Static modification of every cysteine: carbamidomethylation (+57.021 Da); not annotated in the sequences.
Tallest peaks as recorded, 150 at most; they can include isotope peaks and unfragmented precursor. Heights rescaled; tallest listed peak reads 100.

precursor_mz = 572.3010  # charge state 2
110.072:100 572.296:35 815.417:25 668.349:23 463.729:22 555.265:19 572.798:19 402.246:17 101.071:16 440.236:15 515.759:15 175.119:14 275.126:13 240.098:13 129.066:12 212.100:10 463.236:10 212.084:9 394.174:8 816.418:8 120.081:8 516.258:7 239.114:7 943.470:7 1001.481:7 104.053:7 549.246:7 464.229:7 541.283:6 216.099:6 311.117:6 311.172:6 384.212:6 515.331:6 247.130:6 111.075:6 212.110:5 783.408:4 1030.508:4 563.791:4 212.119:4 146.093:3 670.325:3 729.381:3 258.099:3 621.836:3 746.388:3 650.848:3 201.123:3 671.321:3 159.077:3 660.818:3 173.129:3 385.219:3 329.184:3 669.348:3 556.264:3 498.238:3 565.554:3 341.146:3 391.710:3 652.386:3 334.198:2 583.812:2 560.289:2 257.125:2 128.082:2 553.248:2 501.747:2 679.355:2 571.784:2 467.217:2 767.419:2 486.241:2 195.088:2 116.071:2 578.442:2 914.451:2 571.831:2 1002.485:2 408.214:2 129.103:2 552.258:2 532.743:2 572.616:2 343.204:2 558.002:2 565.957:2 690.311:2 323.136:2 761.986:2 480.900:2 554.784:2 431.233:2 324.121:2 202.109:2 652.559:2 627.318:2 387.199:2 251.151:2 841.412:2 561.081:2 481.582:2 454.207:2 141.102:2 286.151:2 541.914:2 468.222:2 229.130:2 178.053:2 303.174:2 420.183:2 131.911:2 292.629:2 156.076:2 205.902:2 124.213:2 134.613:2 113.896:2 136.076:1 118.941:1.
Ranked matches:
- LSQFIDHQR (prob. 99%)
Calculated mass: 1142.5833 Da
Matched intensity: 56%
Protein match: Zinc finger protein 615 (ZNF615, Q8N8J6)
Protein positions: 216-224
Taxon: Homo sapiens
Order not shown by the fragments: none
Identified fragments: 175.119 = y1, 303.174 = y2, 440.236 = y3, 555.265 = y4, 668.349 = y5, 815.417 = y6, 408.214 = y6^2+, 943.470 = y7, 1030.508 = y8, 515.759 = y8^2+, 201.123 = b2, 329.184 = b3, 841.412 = b7, 286.151 = y2-17, 463.236 = y7-18^2+, 463.729 = y7-17^2+, 311.172 = b3-18, 173.129 = a2, 563.791 = precursor-17^2+, 572.296 = precursor^2+, 216.099 = int(SQ), 101.071 = immonium Q, 110.072 = immonium H, 120.081 = immonium F, 111.075 = immonium H iso1, 464.229 = y7-17^2+ iso1, 516.258 = y8^2+ iso1, 556.264 = y4 iso1, 572.798 = precursor^2+ iso1, 669.348 = y5 iso1, 816.418 = y6 iso1

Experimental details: Organism(s): Homo sapiens. The sample: strain: U2OS; material: cells; method: Q Exactive HF; fraction: F4. Enzymatic digestion was performed using trypsin. For these spectra the fragmentation method was HCD.